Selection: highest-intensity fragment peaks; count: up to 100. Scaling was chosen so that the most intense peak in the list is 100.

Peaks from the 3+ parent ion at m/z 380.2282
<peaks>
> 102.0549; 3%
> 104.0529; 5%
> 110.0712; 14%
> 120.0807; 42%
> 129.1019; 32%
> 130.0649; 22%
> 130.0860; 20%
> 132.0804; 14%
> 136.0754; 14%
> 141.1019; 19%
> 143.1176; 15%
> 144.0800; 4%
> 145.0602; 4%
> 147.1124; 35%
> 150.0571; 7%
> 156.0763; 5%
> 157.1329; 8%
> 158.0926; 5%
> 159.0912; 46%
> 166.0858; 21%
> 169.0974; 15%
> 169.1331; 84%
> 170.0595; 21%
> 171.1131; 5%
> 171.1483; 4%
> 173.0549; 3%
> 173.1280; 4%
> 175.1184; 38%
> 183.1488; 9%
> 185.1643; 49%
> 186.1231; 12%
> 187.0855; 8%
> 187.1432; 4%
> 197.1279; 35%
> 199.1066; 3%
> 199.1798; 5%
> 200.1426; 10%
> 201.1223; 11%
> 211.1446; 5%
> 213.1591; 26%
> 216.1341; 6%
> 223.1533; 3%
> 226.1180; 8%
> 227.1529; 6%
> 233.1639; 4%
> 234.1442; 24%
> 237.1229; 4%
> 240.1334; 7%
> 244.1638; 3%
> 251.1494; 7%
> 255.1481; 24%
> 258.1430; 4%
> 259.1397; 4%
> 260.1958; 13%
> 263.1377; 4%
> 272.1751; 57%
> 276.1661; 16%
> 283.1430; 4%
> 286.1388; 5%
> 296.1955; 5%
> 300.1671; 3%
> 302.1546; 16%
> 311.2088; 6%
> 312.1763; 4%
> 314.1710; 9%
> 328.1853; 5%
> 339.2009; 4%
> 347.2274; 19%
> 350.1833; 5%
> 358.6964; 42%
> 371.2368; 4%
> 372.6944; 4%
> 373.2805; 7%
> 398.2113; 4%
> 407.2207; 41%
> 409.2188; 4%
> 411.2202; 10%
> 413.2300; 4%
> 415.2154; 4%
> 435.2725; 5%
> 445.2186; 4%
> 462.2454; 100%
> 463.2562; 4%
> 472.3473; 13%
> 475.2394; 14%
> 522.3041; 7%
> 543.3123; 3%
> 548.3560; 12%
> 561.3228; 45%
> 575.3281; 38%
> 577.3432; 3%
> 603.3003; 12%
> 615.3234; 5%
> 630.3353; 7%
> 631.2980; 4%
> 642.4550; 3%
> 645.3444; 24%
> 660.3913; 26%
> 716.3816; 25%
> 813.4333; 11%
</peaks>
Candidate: IVLPAGIYHR, 0.99
Mods: none; Calculated monoisotopic mass: 1137.6659 Da; Error: -2.7 ppm; Intensity explained: 22%; Bond coverage: 7 of 9; Observed mass: 1137.663 Da; Order not fixed by the main ion series: I1-V2, G6-I7
Identified fragments: 110.0712 (imm. H), 136.0754 (imm. Y), 158.0926 (y1-17), 175.1184 (y1), 185.1643 (a2), 213.1591 (b2), 226.1180 (internal PAG), 312.1763 (y2), 339.2009 (internal LPAG), 350.1833 (y6-17^2), 358.6964 (y6^2), 407.2207 (y7^2), 475.2394 (y3), 645.3444 (y5), 716.3816 (y6), 813.4333 (y7)

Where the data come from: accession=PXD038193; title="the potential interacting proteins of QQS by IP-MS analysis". The sample is from Arabidopsis thaliana. The sample: material: anthers; time: flower stage 12-15; genotype: wild type; extract: anti-FLAG immunoprecipitation. The proteins were cleaved with trypsin. Spectra from LTQ, fragmentation method HCD.